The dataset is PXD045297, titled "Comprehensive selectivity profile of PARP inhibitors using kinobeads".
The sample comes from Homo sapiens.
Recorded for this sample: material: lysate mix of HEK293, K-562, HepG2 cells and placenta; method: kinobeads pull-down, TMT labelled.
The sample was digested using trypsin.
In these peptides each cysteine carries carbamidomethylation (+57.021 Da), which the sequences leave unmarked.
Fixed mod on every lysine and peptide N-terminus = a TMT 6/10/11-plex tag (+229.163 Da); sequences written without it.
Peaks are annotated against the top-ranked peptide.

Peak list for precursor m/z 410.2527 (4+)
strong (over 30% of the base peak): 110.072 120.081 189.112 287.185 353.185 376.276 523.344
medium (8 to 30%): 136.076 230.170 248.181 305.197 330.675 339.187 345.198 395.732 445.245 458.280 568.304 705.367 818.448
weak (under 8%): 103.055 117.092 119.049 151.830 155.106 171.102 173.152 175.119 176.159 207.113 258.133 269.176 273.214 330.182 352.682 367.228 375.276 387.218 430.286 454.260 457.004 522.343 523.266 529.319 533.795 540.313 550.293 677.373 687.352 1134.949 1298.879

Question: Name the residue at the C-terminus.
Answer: Lysine, symbol K.

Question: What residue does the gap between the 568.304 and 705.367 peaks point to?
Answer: The residue mass of histidine (H) is 137.059, which matches the gap of 137.063.

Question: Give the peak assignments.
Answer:
110.072 → immonium H
120.081 → immonium F
230.170 → whole tag
353.185 → b4++
367.228 → b1+
376.276 → y1+
445.245 → b6++
454.260 → b2+
523.344 → y2+
540.313 → a3+
550.293 → b3-H2O+
568.304 → b3+
687.352 → b4-H2O+
705.367 → b4+
818.448 → b5+

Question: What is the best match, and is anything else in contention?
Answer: HSNHLALIFK (0.99)

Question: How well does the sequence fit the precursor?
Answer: m/z calculated: 410.2527. Resulting error: -0.1 ppm.